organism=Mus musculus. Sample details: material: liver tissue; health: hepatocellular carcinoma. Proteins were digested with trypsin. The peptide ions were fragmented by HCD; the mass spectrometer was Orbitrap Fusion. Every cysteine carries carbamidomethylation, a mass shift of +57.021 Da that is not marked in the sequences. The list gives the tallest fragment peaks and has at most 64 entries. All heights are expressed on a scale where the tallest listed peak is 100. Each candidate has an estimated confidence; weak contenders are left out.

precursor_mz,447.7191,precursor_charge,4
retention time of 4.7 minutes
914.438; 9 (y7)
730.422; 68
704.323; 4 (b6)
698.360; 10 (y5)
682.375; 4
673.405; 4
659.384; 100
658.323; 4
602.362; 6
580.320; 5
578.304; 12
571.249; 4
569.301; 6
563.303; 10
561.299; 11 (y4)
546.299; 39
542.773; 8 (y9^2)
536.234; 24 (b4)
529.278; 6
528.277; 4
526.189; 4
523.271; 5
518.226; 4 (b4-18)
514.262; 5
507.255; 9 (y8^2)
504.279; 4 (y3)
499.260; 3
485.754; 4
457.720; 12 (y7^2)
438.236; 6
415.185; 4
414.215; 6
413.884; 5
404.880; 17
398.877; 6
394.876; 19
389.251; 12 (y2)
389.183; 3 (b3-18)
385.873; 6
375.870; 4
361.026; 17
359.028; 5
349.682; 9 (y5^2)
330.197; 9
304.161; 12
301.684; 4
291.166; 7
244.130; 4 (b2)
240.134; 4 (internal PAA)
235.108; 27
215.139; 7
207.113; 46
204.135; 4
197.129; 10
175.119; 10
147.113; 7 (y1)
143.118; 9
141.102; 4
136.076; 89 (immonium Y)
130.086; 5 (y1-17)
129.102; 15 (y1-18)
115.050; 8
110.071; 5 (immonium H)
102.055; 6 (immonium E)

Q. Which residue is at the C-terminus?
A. It is lysine (K).

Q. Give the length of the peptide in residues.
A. Residue count: 15.

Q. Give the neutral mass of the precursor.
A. Neutral mass: 1786.847 Da; formula: (m/z − 1.00728) × 4.

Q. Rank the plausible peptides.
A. DKYEPAAVSEHGDK[+114.0429]K - 0.99

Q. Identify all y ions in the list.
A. y1, y2, y3, y4, y5, y7, y8 and y9.

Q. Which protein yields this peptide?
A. Sodium/potassium-transporting ATPase subunit alpha-1 (Atp1a1, Q8VDN2), residues 8 to 22.

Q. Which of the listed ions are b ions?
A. b2, b4 and b6.